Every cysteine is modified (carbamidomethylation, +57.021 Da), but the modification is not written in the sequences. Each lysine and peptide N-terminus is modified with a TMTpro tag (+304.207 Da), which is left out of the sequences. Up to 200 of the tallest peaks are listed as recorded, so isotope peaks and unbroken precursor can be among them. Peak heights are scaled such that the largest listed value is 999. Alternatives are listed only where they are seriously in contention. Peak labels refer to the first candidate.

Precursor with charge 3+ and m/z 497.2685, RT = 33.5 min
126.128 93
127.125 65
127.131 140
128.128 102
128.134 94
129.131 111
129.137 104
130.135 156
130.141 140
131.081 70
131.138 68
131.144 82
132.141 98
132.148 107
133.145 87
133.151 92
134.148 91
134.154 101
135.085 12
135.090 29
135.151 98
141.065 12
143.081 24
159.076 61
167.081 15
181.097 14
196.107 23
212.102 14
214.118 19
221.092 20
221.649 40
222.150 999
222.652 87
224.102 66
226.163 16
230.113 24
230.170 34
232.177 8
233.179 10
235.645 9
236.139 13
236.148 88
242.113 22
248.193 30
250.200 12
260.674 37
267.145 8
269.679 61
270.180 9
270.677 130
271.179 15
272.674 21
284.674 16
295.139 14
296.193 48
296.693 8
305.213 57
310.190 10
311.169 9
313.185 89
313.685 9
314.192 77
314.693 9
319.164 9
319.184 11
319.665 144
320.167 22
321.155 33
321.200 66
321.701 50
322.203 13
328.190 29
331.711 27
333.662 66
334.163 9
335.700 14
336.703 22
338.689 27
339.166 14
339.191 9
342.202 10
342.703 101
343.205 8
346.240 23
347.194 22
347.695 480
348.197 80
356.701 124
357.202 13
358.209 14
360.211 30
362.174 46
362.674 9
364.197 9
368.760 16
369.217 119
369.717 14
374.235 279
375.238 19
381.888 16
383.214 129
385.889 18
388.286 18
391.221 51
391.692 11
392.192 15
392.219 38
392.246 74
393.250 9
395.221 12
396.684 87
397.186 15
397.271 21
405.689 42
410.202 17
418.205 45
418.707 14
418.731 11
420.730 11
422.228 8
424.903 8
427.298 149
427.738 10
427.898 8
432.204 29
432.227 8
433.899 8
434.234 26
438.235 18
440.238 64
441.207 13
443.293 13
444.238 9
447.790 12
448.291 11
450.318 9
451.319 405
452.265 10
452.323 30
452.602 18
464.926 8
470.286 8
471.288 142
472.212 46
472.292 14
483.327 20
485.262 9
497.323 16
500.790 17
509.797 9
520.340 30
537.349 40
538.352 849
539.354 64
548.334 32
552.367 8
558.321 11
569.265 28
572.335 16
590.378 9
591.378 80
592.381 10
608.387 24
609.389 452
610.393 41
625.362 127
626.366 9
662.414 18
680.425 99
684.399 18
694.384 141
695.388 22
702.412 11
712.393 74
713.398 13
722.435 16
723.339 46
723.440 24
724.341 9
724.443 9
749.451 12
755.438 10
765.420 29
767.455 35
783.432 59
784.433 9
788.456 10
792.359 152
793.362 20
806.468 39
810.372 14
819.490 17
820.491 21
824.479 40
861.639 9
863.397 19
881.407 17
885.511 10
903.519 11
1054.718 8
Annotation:
  538.352 y2+
  609.389 y3+
  451.319 y1+
  130.135 tag reporter
  792.359 b5-H2O+
  471.288 b2-H3PO4+
  130.141 tag reporter
  127.131 tag reporter
  625.362 b4-H3PO4+
  129.131 tag reporter
  132.148 tag reporter
  129.137 tag reporter
  128.128 tag reporter
  134.154 tag reporter
  680.425 y4+
  135.151 tag reporter
  132.141 tag reporter
  128.134 tag reporter
  126.128 tag reporter
  133.151 tag reporter
  134.148 tag reporter
  133.145 tag reporter
  131.144 tag reporter
  591.378 y3-H2O+
  712.393 b5-H3PO4+
  131.138 tag reporter
  224.102 internal-PGS-H2O
  127.125 tag reporter
  539.354 y2+ isotope
  269.679 y2++
  783.432 b6-H3PO4+
  305.213 intact tag
  296.193 y3-H2O++
  472.212 b1+
  723.339 b4+
  610.393 y3+ isotope
  824.479 y6+
  806.468 y6-H2O+
  260.674 y2-H2O++
  767.455 y5+
  452.323 y1+ isotope
  520.340 y2-H2O+
  569.265 b2+
  331.711 y4-H2O++
  230.113 internal-SAA
  242.113 internal-PGS
  793.362 b5-H2O+ isotope
  863.397 b6-H2O+
  662.414 y4-H2O+
  500.790 y8-H2O++
  410.202 internal-PPGSA
  881.407 b6+
  226.163 y1++
  472.292 b2-H3PO4+ isotope
  810.372 b5+
  339.166 internal-PPGS
  212.102 internal-SAA-H2O
  713.398 b5-H3PO4+ isotope
  749.451 y5-H2O+
  903.519 y7-H2O+
  452.265 y7-H2O++
  592.381 y3-H2O+ isotope
  626.366 b4-H3PO4+ isotope
  509.797 y8++
  724.341 b4+ isotope
  784.433 b6-H3PO4+ isotope
  270.180 y2++ isotope
  296.693 y3-H2O++ isotope
Possible peptides:
1) S[+79.9663]PPGSAASK, confident
PTMs: phosphorylation on S1
Mass error: +0.1 ppm
Share of listed intensity explained: 49%
Cleavages seen: 8 of 8
Species: Homo sapiens
Neutral mass: 1488.784 Da
Residues the ladder does not order: none

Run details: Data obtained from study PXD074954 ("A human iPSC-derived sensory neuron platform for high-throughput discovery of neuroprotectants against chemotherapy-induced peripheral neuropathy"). The biological material was derived from Homo sapiens. The sample: run type: fraction series; extract: Fe-NTA phosphopeptide enrichment; fraction: 18. Proteins were subjected to digestion with trypsin. The peptide ions were fragmented by HCD; the mass spectrometer was Orbitrap Ascend.